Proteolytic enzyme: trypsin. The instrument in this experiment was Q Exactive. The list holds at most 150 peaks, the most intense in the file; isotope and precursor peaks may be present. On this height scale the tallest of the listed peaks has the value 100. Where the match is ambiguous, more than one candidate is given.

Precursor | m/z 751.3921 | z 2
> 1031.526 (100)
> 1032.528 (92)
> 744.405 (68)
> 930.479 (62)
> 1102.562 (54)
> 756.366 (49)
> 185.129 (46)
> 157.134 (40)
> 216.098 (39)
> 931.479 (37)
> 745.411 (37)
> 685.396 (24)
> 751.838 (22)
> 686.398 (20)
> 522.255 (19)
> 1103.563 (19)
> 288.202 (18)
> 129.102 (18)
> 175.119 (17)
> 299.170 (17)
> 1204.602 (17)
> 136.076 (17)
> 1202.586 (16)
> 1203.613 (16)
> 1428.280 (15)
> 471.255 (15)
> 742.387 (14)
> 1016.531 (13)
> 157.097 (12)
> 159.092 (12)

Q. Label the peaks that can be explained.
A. [(157.13, "a2+"), (159.09, "Imm-W"), (175.12, "y1+"), (185.13, "b2+"), (216.10, "internal NT"), (288.20, "y2+"), (299.17, "b3+"), (471.26, "b5+"), (742.39, "p-H2O++"), (744.41, "y6+"), (745.41, "y6+ M+1"), (930.48, "y7+"), (931.48, "y7+ M+1"), (1031.53, "y8+"), (1032.53, "y8+ M+1"), (1102.56, "y9+"), (1103.56, "y9+ M+1"), (1203.61, "y10+")]

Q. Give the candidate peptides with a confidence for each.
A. LANTATWAQQELR [0.99]

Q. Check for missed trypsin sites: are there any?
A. Missed cleavages: none.

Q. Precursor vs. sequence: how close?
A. The calculated value is m/z 751.3915, and the resulting error is +0.8 ppm.